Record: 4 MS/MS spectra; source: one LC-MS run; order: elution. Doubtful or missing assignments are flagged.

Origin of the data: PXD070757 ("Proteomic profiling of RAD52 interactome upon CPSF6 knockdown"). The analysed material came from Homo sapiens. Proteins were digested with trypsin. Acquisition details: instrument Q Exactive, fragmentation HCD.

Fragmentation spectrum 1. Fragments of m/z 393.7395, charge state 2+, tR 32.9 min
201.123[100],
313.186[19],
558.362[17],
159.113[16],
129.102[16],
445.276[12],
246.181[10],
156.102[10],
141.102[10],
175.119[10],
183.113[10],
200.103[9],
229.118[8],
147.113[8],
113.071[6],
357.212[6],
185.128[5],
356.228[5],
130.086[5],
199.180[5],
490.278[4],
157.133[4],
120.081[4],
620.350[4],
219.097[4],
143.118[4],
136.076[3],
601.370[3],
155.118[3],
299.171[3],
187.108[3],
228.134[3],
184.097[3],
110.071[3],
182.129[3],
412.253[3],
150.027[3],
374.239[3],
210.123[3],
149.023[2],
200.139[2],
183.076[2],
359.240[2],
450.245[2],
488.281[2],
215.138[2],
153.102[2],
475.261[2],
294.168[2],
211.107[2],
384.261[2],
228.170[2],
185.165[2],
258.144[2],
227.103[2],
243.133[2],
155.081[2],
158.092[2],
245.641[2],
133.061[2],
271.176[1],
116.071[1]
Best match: DILAQVK
Assignment confidence: 0.85
Other contenders: nothing close
Fragment matches: y(1)-H2O at 129.10; y(1)-NH3 at 130.09; y(1) at 147.11; int. LA-CO at 157.13; int. LA at 185.13; int. AQ at 200.10; int. QV-CO at 200.14; a(2) at 201.12; b(2)-H2O at 211.11; int. QV at 228.13; y(2)-H2O at 228.17; b(2) at 229.12; y(2) at 246.18; int. AQV at 299.17; int. LAQ at 313.19; y(3)-H2O at 356.23; y(3)-NH3 at 357.21; y(3) at 374.24; int. LAQV at 412.25; y(4) at 445.28; y(5) at 558.36

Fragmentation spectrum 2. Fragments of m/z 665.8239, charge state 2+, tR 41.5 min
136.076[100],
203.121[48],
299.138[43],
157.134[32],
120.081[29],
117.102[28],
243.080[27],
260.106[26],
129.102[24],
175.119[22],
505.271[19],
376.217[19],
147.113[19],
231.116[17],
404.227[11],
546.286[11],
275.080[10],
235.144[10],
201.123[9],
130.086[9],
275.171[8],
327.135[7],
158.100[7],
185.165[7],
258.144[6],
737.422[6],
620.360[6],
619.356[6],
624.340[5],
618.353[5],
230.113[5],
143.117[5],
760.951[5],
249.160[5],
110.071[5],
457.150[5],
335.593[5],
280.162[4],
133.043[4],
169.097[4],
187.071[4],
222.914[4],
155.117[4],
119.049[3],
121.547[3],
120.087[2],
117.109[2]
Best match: VC[Carbamidomethyl]NYGLTFTQK
Assignment confidence: 0.80
Other contenders: nothing close
Fragment matches: Imm-F at 120.08; y(1)-H2O at 129.10; y(1)-NH3 at 130.09; Imm-C(cam) at 133.04; Imm-Y at 136.08; y(1) at 147.11; y(2)-NH3 at 258.14; b(2) at 260.11; y(2) at 275.17; y(3) at 376.22; y(4)-H2O at 505.27; y(5) at 624.34; y(6) at 737.42

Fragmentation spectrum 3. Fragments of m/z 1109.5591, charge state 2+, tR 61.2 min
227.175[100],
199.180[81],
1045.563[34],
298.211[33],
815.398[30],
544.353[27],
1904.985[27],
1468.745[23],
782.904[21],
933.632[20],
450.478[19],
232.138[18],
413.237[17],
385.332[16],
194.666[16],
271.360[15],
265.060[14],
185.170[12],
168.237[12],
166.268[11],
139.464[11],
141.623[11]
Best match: LLALDPM[Oxidation]M[Oxidation]EQEIEEIRQK
Assignment confidence: 0.60
Other contenders: nothing close
Fragment matches: a(2) at 199.18; b(2) at 227.18; b(3) at 298.21; int. LALD at 413.24; y(4) at 544.35

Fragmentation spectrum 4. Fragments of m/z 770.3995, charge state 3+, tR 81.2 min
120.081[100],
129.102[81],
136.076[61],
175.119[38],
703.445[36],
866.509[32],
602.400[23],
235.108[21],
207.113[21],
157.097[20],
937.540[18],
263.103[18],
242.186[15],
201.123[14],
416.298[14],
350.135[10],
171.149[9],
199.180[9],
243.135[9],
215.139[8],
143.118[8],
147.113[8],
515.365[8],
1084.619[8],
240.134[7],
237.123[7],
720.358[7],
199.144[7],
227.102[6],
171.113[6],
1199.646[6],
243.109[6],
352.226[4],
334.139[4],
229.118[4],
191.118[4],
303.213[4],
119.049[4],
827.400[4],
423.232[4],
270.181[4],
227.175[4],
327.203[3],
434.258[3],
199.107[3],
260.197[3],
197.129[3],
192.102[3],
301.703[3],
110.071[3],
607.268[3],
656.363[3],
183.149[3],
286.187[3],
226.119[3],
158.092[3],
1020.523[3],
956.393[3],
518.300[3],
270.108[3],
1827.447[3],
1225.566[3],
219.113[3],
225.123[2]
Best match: none found